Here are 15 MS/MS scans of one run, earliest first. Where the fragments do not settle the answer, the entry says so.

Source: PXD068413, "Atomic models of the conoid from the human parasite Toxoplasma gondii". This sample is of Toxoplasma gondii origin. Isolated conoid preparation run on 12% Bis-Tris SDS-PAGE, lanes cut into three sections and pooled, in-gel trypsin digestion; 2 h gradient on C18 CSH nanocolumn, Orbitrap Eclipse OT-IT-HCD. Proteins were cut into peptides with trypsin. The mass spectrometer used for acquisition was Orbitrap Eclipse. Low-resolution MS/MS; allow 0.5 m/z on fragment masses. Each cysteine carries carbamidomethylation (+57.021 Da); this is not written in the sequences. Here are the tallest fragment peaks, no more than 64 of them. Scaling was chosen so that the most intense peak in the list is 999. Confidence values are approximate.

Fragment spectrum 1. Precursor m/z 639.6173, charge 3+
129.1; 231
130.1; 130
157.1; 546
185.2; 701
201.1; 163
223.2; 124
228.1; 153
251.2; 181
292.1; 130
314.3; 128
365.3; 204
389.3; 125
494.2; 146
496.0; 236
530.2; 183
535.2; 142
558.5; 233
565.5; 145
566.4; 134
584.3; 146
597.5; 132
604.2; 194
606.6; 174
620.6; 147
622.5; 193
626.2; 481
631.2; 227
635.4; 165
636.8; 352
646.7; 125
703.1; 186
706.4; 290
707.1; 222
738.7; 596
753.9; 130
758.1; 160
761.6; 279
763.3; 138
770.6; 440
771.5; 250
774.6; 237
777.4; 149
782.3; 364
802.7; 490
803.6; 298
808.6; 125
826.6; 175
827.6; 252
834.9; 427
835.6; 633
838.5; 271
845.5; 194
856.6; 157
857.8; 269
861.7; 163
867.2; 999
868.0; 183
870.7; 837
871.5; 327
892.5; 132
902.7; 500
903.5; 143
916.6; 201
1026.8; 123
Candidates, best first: no peptide assigned
Neutral mass: 1915.830 Da

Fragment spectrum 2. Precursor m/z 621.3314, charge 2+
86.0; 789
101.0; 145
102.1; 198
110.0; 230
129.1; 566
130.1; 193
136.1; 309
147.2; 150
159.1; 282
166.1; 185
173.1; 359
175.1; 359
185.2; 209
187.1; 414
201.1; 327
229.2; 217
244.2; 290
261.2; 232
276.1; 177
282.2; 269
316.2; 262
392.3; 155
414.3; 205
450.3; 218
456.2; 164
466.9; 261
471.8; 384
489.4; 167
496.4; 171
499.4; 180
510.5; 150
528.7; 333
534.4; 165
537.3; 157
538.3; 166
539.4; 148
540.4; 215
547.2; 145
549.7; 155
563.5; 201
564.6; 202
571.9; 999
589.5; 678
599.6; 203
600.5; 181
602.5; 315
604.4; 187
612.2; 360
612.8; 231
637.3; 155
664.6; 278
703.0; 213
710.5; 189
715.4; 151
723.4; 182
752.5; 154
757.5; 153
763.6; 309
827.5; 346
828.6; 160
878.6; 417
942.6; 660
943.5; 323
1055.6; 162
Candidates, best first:
* VSIDYTIM[+15.9949]KR | good, 95%
Calculated mass: 1240.6486 Da | Bonds covered: 8 of 9 | Neutral mass: 1240.648 Da | Order not shown by the fragments: M8-K9
Fragment annotation:
86.0; 789 (L/I immonium)
101.0; 145 (unassigned)
102.1; 198 (unassigned)
110.0; 230 (unassigned)
129.1; 566 (unassigned)
130.1; 193 (unassigned)
136.1; 309 (Y immonium)
147.2; 150 (unassigned)
159.1; 282 (a(2))
166.1; 185 (unassigned)
173.1; 359 (unassigned)
175.1; 359 (y(1))
185.2; 209 (unassigned)
187.1; 414 (b(2))
201.1; 327 (unassigned)
229.2; 217 (unassigned)
244.2; 290 (unassigned)
261.2; 232 (unassigned)
276.1; 177 (unassigned)
282.2; 269 (b(3)-H2O)
316.2; 262 (unassigned)
392.3; 155 (unassigned)
414.3; 205 (y(6) 2+)
450.3; 218 (y(3))
456.2; 164 (unassigned)
466.9; 261 (unassigned)
471.8; 384 (y(7) 2+)
489.4; 167 (unassigned)
496.4; 171 (unassigned)
499.4; 180 (unassigned)
510.5; 150 (unassigned)
528.7; 333 (y(8) 2+)
534.4; 165 (unassigned)
537.3; 157 (unassigned)
538.3; 166 (unassigned)
539.4; 148 (unassigned)
540.4; 215 (unassigned)
547.2; 145 (unassigned)
549.7; 155 (unassigned)
563.5; 201 (y(4))
564.6; 202 (unassigned)
571.9; 999 (y(9) 2+)
589.5; 678 (unassigned)
599.6; 203 (unassigned)
600.5; 181 (unassigned)
602.5; 315 (unassigned)
604.4; 187 (unassigned)
612.2; 360 (p-H2O 2+)
612.8; 231 (unassigned)
637.3; 155 (unassigned)
664.6; 278 (y(5))
703.0; 213 (unassigned)
710.5; 189 (unassigned)
715.4; 151 (unassigned)
723.4; 182 (unassigned)
752.5; 154 (unassigned)
757.5; 153 (unassigned)
763.6; 309 (unassigned)
827.5; 346 (y(6))
828.6; 160 (y(6) isotope)
878.6; 417 (unassigned)
942.6; 660 (y(7))
943.5; 323 (y(7) isotope)
1055.6; 162 (y(8))

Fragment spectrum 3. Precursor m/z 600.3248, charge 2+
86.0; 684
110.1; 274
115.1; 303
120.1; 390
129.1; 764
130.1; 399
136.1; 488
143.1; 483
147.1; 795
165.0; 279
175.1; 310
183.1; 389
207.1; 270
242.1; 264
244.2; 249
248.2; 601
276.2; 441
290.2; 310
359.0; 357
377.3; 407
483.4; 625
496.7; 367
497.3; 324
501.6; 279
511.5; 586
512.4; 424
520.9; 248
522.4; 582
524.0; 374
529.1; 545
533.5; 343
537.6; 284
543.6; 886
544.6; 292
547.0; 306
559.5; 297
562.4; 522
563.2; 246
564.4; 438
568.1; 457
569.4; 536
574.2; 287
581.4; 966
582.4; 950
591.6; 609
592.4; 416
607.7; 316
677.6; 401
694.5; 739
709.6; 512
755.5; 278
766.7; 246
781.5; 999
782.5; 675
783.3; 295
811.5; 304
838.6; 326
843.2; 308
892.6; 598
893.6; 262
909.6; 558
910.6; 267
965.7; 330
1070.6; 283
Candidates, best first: no peptide assigned
Neutral mass: 1198.635 Da

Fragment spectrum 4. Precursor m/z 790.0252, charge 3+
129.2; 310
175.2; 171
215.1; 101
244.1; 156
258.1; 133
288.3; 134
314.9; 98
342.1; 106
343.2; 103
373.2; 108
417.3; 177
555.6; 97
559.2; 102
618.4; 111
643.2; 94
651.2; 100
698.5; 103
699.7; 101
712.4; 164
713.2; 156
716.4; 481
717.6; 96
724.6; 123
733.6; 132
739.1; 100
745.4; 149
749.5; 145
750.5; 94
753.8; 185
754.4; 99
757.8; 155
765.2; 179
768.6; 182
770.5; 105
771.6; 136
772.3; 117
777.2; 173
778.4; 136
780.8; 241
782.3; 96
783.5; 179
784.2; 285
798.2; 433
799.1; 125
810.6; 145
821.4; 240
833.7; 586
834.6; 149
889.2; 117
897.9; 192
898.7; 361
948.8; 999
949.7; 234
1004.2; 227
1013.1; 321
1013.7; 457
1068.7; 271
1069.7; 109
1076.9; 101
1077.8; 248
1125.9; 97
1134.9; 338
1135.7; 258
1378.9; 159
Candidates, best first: no reliable match
Neutral mass: 2367.054 Da

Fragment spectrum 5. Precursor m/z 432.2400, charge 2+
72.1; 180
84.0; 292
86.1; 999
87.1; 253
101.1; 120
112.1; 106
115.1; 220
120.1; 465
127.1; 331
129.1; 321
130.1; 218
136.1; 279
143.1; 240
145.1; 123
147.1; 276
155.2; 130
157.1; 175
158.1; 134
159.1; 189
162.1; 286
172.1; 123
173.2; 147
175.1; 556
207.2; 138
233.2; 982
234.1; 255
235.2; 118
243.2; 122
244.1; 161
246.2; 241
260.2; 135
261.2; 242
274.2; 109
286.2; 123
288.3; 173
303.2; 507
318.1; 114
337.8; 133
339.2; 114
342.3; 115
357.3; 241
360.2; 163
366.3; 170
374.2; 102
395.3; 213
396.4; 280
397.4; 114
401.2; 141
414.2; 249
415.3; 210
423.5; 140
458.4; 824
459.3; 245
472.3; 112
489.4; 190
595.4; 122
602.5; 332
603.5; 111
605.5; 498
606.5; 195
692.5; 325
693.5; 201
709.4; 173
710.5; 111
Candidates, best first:
* GGGSFGLLR | good, 95%
Calculated mass: 862.4661 Da | Bonds covered: 7 of 8 | Neutral mass: 862.465 Da | Order not shown by the fragments: none
Fragment annotation:
72.1; 180 (unassigned)
84.0; 292 (unassigned)
86.1; 999 (L/I immonium)
87.1; 253 (unassigned)
101.1; 120 (unassigned)
112.1; 106 (unassigned)
115.1; 220 (b(2))
120.1; 465 (F immonium)
127.1; 331 (unassigned)
129.1; 321 (unassigned)
130.1; 218 (unassigned)
136.1; 279 (unassigned)
143.1; 240 (unassigned)
145.1; 123 (unassigned)
147.1; 276 (unassigned)
155.2; 130 (unassigned)
157.1; 175 (unassigned)
158.1; 134 (unassigned)
159.1; 189 (unassigned)
162.1; 286 (unassigned)
172.1; 123 (b(3))
173.2; 147 (unassigned)
175.1; 556 (y(1))
207.2; 138 (unassigned)
233.2; 982 (unassigned)
234.1; 255 (unassigned)
235.2; 118 (unassigned)
243.2; 122 (unassigned)
244.1; 161 (unassigned)
246.2; 241 (unassigned)
260.2; 135 (unassigned)
261.2; 242 (unassigned)
274.2; 109 (unassigned)
286.2; 123 (unassigned)
288.3; 173 (y(2))
303.2; 507 (y(5) 2+)
318.1; 114 (unassigned)
337.8; 133 (unassigned)
339.2; 114 (unassigned)
342.3; 115 (unassigned)
357.3; 241 (unassigned)
360.2; 163 (unassigned)
366.3; 170 (unassigned)
374.2; 102 (unassigned)
395.3; 213 (unassigned)
396.4; 280 (unassigned)
397.4; 114 (unassigned)
401.2; 141 (y(3))
414.2; 249 (unassigned)
415.3; 210 (unassigned)
423.5; 140 (p-H2O 2+)
458.4; 824 (y(4))
459.3; 245 (y(4) isotope)
472.3; 112 (unassigned)
489.4; 190 (unassigned)
595.4; 122 (unassigned)
602.5; 332 (unassigned)
603.5; 111 (unassigned)
605.5; 498 (y(5))
606.5; 195 (y(5) isotope)
692.5; 325 (y(6))
693.5; 201 (unassigned)
709.4; 173 (unassigned)
710.5; 111 (unassigned)

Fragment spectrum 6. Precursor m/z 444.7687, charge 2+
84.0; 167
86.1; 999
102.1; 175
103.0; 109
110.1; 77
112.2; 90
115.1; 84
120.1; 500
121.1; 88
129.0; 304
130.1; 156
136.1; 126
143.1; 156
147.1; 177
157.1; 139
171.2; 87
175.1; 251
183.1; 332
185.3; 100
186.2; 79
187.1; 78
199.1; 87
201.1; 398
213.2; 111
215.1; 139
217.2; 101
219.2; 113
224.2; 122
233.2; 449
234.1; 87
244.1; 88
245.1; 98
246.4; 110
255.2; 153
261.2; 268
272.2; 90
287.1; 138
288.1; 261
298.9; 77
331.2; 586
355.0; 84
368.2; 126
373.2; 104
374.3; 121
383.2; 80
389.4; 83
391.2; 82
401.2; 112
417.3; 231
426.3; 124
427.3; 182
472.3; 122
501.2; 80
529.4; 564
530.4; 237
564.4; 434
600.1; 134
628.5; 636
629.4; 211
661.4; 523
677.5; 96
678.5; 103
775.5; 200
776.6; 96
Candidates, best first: no reliable match
Neutral mass: 887.523 Da

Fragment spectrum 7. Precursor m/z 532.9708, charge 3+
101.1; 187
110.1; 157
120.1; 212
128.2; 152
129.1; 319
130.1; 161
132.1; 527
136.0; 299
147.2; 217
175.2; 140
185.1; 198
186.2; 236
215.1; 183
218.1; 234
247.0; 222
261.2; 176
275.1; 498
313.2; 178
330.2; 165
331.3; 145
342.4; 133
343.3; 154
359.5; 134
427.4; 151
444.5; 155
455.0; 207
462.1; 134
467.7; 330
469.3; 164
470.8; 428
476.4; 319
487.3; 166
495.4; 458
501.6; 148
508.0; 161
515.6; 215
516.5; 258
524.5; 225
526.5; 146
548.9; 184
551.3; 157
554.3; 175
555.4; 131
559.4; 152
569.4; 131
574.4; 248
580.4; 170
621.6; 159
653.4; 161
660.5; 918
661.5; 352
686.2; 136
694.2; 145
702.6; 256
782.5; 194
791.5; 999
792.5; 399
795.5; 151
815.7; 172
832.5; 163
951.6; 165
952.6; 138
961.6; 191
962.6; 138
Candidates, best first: none found
Neutral mass: 1595.891 Da

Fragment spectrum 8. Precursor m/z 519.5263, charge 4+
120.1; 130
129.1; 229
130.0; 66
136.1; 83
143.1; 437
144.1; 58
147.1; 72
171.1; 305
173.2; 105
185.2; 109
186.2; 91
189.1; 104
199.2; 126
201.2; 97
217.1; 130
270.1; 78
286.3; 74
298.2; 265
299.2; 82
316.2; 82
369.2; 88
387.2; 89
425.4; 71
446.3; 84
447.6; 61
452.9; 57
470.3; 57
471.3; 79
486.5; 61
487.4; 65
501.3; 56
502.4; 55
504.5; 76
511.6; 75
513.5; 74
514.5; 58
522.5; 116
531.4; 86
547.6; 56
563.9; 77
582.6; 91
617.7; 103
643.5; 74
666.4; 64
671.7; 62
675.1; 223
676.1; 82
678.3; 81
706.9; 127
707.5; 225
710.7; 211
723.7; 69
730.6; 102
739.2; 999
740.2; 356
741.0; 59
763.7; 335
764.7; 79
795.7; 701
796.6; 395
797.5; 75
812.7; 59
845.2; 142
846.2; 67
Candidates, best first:
* AVDTVLGANAERVEEM[+15.9949]VKK | firm, 99%
Calculated mass: 2074.0729 Da | Bonds covered: 10 of 18 | Neutral mass: 2074.076 Da | Order not shown by the fragments: A1-V2, E11-K18
Fragment annotation:
120.1; 130 (unassigned)
129.1; 229 (y(1)-H2O)
130.0; 66 (unassigned)
136.1; 83 (unassigned)
143.1; 437 (a(2))
144.1; 58 (unassigned)
147.1; 72 (y(1))
171.1; 305 (b(2))
173.2; 105 (unassigned)
185.2; 109 (unassigned)
186.2; 91 (unassigned)
189.1; 104 (unassigned)
199.2; 126 (unassigned)
201.2; 97 (unassigned)
217.1; 130 (unassigned)
270.1; 78 (unassigned)
286.3; 74 (b(3))
298.2; 265 (unassigned)
299.2; 82 (unassigned)
316.2; 82 (unassigned)
369.2; 88 (b(4)-H2O)
387.2; 89 (b(4))
425.4; 71 (unassigned)
446.3; 84 (unassigned)
447.6; 61 (unassigned)
452.9; 57 (unassigned)
470.3; 57 (unassigned)
471.3; 79 (unassigned)
486.5; 61 (unassigned)
487.4; 65 (unassigned)
501.3; 56 (unassigned)
502.4; 55 (unassigned)
504.5; 76 (unassigned)
511.6; 75 (unassigned)
513.5; 74 (unassigned)
514.5; 58 (unassigned)
522.5; 116 (unassigned)
531.4; 86 (unassigned)
547.6; 56 (unassigned)
563.9; 77 (unassigned)
582.6; 91 (y(9) 2+)
617.7; 103 (y(10) 2+)
643.5; 74 (unassigned)
666.4; 64 (unassigned)
671.7; 62 (unassigned)
675.1; 223 (y(11) 2+)
676.1; 82 (unassigned)
678.3; 81 (unassigned)
706.9; 127 (unassigned)
707.5; 225 (unassigned)
710.7; 211 (y(12) 2+)
723.7; 69 (unassigned)
730.6; 102 (unassigned)
739.2; 999 (y(13) 2+)
740.2; 356 (unassigned)
741.0; 59 (unassigned)
763.7; 335 (unassigned)
764.7; 79 (unassigned)
795.7; 701 (y(14) 2+)
796.6; 395 (unassigned)
797.5; 75 (unassigned)
812.7; 59 (unassigned)
845.2; 142 (y(15) 2+)
846.2; 67 (unassigned)

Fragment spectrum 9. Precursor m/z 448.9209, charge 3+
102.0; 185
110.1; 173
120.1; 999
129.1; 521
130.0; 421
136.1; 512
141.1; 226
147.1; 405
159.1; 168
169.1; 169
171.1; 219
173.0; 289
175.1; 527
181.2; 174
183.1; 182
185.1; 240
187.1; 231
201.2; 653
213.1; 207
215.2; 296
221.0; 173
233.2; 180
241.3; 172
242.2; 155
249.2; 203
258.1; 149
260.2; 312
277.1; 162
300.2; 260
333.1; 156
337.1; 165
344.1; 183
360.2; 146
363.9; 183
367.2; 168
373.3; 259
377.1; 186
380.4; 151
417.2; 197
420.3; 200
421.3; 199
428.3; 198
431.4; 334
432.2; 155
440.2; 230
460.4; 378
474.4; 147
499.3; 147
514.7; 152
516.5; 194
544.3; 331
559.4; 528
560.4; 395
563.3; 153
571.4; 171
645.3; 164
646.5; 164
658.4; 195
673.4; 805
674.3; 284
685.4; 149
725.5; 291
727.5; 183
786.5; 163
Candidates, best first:
* KGQKETQDGLLK | good, 85%
* none of these | speculative, 15%
Calculated mass: 1343.7409 Da | Bonds covered: 6 of 11 | Neutral mass: 1343.741 Da | Order not shown by the fragments: K1-Q3, K4-E5, Q7-G9
Fragment annotation:
102.0; 185 (unassigned)
110.1; 173 (unassigned)
120.1; 999 (unassigned)
129.1; 521 (y(1)-H2O)
130.0; 421 (unassigned)
136.1; 512 (unassigned)
141.1; 226 (unassigned)
147.1; 405 (y(1))
159.1; 168 (unassigned)
169.1; 169 (b(2)-NH3)
171.1; 219 (unassigned)
173.0; 289 (unassigned)
175.1; 527 (unassigned)
181.2; 174 (unassigned)
183.1; 182 (unassigned)
185.1; 240 (unassigned)
187.1; 231 (unassigned)
201.2; 653 (unassigned)
213.1; 207 (unassigned)
215.2; 296 (unassigned)
221.0; 173 (unassigned)
233.2; 180 (unassigned)
241.3; 172 (unassigned)
242.2; 155 (unassigned)
249.2; 203 (unassigned)
258.1; 149 (unassigned)
260.2; 312 (y(2))
277.1; 162 (unassigned)
300.2; 260 (unassigned)
333.1; 156 (unassigned)
337.1; 165 (y(6) 2+ or b(6) 2+)
344.1; 183 (unassigned)
360.2; 146 (unassigned)
363.9; 183 (unassigned)
367.2; 168 (unassigned)
373.3; 259 (y(3))
377.1; 186 (unassigned)
380.4; 151 (unassigned)
417.2; 197 (unassigned)
420.3; 200 (unassigned)
421.3; 199 (unassigned)
428.3; 198 (unassigned)
431.4; 334 (unassigned)
432.2; 155 (unassigned)
440.2; 230 (unassigned)
460.4; 378 (unassigned)
474.4; 147 (unassigned)
499.3; 147 (unassigned)
514.7; 152 (unassigned)
516.5; 194 (y(9) 2+)
544.3; 331 (unassigned)
559.4; 528 (unassigned)
560.4; 395 (unassigned)
563.3; 153 (unassigned)
571.4; 171 (b(5))
645.3; 164 (unassigned)
646.5; 164 (unassigned)
658.4; 195 (unassigned)
673.4; 805 (y(6))
674.3; 284 (y(6) isotope)
685.4; 149 (unassigned)
725.5; 291 (unassigned)
727.5; 183 (unassigned)
786.5; 163 (unassigned)

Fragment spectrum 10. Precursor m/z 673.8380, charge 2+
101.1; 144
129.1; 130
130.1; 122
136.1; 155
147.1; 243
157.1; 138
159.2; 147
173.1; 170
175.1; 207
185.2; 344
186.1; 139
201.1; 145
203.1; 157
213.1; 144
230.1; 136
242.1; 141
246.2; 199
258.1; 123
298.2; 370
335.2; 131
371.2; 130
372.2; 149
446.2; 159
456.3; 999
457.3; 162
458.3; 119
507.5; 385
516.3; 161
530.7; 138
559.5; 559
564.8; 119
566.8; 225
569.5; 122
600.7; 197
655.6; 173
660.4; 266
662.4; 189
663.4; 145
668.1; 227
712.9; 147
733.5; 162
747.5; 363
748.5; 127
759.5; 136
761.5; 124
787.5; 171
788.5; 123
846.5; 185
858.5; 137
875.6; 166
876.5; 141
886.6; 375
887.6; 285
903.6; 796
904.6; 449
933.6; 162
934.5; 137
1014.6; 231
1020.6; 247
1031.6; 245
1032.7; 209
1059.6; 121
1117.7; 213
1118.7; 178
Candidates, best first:
* GATPSWSGIVSER | good, 85%
* none of these | speculative, 15%
Calculated mass: 1345.6626 Da | Bonds covered: 7 of 12 | Neutral mass: 1345.661 Da | Order not shown by the fragments: G1-A2, G8-E12
Fragment annotation:
101.1; 144 (a(2))
129.1; 130 (b(2))
130.1; 122 (unassigned)
136.1; 155 (unassigned)
147.1; 243 (unassigned)
157.1; 138 (y(1)-H2O)
159.2; 147 (W immonium)
173.1; 170 (unassigned)
175.1; 207 (y(1))
185.2; 344 (unassigned)
186.1; 139 (unassigned)
201.1; 145 (unassigned)
203.1; 157 (unassigned)
213.1; 144 (unassigned)
230.1; 136 (b(3))
242.1; 141 (unassigned)
246.2; 199 (unassigned)
258.1; 123 (unassigned)
298.2; 370 (unassigned)
335.2; 131 (unassigned)
371.2; 130 (unassigned)
372.2; 149 (unassigned)
446.2; 159 (unassigned)
456.3; 999 (unassigned)
457.3; 162 (unassigned)
458.3; 119 (unassigned)
507.5; 385 (unassigned)
516.3; 161 (unassigned)
530.7; 138 (unassigned)
559.5; 559 (y(10) 2+)
564.8; 119 (unassigned)
566.8; 225 (unassigned)
569.5; 122 (unassigned)
600.7; 197 (unassigned)
655.6; 173 (unassigned)
660.4; 266 (y(6))
662.4; 189 (unassigned)
663.4; 145 (unassigned)
668.1; 227 (unassigned)
712.9; 147 (unassigned)
733.5; 162 (unassigned)
747.5; 363 (y(7))
748.5; 127 (y(7) isotope)
759.5; 136 (unassigned)
761.5; 124 (unassigned)
787.5; 171 (unassigned)
788.5; 123 (unassigned)
846.5; 185 (unassigned)
858.5; 137 (unassigned)
875.6; 166 (unassigned)
876.5; 141 (unassigned)
886.6; 375 (unassigned)
887.6; 285 (unassigned)
903.6; 796 (unassigned)
904.6; 449 (unassigned)
933.6; 162 (y(8))
934.5; 137 (unassigned)
1014.6; 231 (unassigned)
1020.6; 247 (y(9))
1031.6; 245 (unassigned)
1032.7; 209 (unassigned)
1059.6; 121 (unassigned)
1117.7; 213 (y(10))
1118.7; 178 (y(10) isotope)

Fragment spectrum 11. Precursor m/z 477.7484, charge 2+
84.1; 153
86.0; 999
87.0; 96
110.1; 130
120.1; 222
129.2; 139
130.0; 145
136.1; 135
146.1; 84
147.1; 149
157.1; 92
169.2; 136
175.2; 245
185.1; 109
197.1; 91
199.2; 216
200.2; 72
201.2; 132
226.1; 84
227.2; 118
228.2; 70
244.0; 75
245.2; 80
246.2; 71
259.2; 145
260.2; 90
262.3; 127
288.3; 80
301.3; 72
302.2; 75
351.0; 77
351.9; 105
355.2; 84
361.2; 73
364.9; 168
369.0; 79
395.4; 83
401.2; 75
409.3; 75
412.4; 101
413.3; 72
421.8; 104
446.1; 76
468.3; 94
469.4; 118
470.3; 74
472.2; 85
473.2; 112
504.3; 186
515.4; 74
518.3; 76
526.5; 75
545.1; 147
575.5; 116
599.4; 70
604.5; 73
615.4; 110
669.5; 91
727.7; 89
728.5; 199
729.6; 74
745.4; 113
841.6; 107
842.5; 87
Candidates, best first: not identified
Neutral mass: 953.482 Da

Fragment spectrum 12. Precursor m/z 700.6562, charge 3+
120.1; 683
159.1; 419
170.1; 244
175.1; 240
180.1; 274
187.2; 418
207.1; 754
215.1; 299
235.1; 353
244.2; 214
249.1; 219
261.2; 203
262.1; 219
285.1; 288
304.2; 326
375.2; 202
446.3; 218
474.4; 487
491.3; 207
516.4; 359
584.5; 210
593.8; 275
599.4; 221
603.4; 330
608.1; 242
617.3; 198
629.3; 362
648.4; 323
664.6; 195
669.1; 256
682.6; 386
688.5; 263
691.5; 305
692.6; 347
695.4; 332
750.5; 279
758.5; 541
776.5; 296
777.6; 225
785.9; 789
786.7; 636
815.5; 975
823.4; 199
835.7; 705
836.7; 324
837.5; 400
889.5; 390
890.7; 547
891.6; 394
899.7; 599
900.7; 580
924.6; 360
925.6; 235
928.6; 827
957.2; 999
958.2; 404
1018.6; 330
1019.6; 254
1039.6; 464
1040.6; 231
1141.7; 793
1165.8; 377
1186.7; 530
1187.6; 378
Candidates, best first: unknown
Neutral mass: 2098.947 Da

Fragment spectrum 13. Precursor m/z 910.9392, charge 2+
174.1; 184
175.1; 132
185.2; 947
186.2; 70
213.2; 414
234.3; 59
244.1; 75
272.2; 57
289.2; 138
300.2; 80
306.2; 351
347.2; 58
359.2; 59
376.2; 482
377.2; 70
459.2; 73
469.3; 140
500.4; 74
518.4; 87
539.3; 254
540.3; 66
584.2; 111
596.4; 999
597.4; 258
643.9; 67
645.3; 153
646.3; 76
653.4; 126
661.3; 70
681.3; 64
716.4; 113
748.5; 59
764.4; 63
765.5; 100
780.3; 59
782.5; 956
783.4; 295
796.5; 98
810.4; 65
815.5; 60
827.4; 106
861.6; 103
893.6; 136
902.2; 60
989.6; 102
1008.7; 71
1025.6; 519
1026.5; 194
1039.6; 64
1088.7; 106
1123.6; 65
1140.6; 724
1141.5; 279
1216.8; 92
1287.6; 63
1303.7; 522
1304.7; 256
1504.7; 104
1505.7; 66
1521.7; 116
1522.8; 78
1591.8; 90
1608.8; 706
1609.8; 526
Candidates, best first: no peptide assigned
Neutral mass: 1819.864 Da

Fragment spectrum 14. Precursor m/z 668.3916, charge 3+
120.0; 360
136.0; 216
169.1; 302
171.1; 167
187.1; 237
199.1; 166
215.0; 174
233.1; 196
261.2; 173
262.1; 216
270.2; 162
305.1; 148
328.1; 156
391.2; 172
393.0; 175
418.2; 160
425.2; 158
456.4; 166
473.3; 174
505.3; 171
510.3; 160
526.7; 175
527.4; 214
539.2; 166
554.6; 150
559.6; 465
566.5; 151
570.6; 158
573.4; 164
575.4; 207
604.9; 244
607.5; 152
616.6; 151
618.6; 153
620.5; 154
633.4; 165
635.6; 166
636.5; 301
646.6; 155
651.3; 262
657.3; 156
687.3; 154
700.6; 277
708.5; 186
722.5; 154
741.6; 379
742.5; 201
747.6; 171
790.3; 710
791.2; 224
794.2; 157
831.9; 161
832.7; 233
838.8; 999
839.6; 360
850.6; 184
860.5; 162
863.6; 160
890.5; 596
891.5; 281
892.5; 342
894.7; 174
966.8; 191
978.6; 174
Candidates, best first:
* VDLPPPTILKPVELWTGK | fair, 70%
* none of these | speculative, 30%
Neutral mass: 2002.153 Da
Fragment annotation:
120.0; 360 (unassigned)
136.0; 216 (unassigned)
169.1; 302 (unassigned)
171.1; 167 (unassigned)
187.1; 237 (a(2) or y(2)-NH3)
199.1; 166 (unassigned)
215.0; 174 (b(2))
233.1; 196 (unassigned)
261.2; 173 (unassigned)
262.1; 216 (unassigned)
270.2; 162 (unassigned)
305.1; 148 (y(3))
328.1; 156 (b(3))
391.2; 172 (unassigned)
393.0; 175 (unassigned)
418.2; 160 (unassigned)
425.2; 158 (b(4))
456.4; 166 (unassigned)
473.3; 174 (y(4)-H2O)
505.3; 171 (unassigned)
510.3; 160 (unassigned)
526.7; 175 (unassigned)
527.4; 214 (unassigned)
539.2; 166 (unassigned)
554.6; 150 (unassigned)
559.6; 465 (y(15) 3+)
566.5; 151 (unassigned)
570.6; 158 (unassigned)
573.4; 164 (unassigned)
575.4; 207 (unassigned)
604.9; 244 (unassigned)
607.5; 152 (unassigned)
616.6; 151 (unassigned)
618.6; 153 (unassigned)
620.5; 154 (unassigned)
633.4; 165 (unassigned)
635.6; 166 (unassigned)
636.5; 301 (unassigned)
646.6; 155 (unassigned)
651.3; 262 (unassigned)
657.3; 156 (unassigned)
687.3; 154 (unassigned)
700.6; 277 (b(13) 2+)
708.5; 186 (unassigned)
722.5; 154 (unassigned)
741.6; 379 (y(13) 2+)
742.5; 201 (unassigned)
747.6; 171 (unassigned)
790.3; 710 (y(14) 2+)
791.2; 224 (unassigned)
794.2; 157 (unassigned)
831.9; 161 (unassigned)
832.7; 233 (unassigned)
838.8; 999 (y(15) 2+)
839.6; 360 (unassigned)
850.6; 184 (unassigned)
860.5; 162 (unassigned)
863.6; 160 (unassigned)
890.5; 596 (unassigned)
891.5; 281 (unassigned)
892.5; 342 (unassigned)
894.7; 174 (unassigned)
966.8; 191 (unassigned)
978.6; 174 (unassigned)

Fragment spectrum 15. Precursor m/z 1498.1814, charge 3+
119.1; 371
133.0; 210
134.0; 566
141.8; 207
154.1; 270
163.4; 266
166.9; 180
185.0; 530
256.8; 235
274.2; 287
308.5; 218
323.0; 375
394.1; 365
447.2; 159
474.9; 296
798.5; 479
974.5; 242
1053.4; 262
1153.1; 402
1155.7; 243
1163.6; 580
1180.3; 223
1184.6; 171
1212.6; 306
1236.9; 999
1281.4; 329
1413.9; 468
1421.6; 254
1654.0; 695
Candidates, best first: no reliable match
Neutral mass: 4491.522 Da